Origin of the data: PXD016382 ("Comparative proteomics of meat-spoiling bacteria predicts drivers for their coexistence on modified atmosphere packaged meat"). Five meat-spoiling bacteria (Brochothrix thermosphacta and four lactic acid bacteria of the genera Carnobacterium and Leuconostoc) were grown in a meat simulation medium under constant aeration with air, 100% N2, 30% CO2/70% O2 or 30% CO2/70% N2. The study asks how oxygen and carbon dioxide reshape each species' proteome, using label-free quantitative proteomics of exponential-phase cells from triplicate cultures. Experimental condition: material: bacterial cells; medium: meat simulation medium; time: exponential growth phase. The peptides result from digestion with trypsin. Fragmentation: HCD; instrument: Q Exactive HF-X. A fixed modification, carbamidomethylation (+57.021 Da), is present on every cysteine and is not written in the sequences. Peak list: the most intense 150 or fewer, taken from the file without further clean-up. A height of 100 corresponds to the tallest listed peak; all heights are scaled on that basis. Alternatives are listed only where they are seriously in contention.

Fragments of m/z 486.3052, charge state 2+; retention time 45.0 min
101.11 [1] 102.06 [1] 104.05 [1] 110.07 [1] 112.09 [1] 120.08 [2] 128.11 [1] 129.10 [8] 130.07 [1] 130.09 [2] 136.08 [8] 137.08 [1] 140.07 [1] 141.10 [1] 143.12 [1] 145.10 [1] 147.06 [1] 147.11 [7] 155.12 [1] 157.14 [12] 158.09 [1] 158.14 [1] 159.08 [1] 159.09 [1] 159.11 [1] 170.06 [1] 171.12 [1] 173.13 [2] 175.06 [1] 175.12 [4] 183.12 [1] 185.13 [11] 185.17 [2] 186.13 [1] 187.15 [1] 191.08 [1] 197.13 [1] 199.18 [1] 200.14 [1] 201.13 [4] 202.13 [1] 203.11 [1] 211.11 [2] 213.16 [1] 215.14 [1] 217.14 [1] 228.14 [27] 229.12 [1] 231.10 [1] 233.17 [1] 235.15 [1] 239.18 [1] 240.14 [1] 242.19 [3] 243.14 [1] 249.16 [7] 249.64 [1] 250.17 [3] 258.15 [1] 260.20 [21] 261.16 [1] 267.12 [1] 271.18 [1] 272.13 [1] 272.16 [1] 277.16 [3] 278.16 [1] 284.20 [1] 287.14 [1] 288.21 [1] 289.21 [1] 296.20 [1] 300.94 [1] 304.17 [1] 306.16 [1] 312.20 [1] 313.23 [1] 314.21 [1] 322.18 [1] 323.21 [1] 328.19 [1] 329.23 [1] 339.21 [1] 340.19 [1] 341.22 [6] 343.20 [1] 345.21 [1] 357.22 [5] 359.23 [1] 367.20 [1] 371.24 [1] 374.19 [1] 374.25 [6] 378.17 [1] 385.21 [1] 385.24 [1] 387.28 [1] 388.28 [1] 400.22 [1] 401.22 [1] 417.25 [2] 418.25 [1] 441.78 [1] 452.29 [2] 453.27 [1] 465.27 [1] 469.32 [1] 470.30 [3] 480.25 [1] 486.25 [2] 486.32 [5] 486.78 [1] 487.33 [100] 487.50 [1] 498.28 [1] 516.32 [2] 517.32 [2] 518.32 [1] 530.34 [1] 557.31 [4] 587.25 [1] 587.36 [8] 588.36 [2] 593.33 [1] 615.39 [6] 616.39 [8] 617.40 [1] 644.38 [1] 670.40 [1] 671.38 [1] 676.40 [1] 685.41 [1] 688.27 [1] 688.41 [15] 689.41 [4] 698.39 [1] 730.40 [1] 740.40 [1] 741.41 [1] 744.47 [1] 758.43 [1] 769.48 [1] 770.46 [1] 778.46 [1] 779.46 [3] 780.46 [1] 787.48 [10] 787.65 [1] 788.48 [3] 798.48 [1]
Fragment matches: 175.12: y1 +R, 304.17: y2 +E, 417.25: y3 +I, 530.34: y4 +I, 587.36: y5 +G, 688.41: y6 +T, 787.48: y7 +V, 185.13: b2 +AL, 284.20: b3 +V, 158.09: y1-17, 287.14: y2-17, 400.22: y3-17, 670.40: y6-18, 671.38: y6-17, 441.78: y8-18(2+), 157.14: a2, 240.14: int(VTG-18), 258.15: int(VTG), 272.16: int(TGI), 296.20: int(LVT-18), 314.21: int(LVT), 371.24: int(LVTG), 102.06: imm E, 112.09: imm R-17, 158.14: a2 iso1, 186.13: b2 iso1, 418.25: y3 iso1, 588.36: y5 iso1, 689.41: y6 iso1, 788.48: y7 iso1
Possible sequences:
1) ALVTGIIER - very high, 99%
Chemical formula: C43H78N12O13
Explained intensity: 21%
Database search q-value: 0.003
Specificity: one end was not made by the enzyme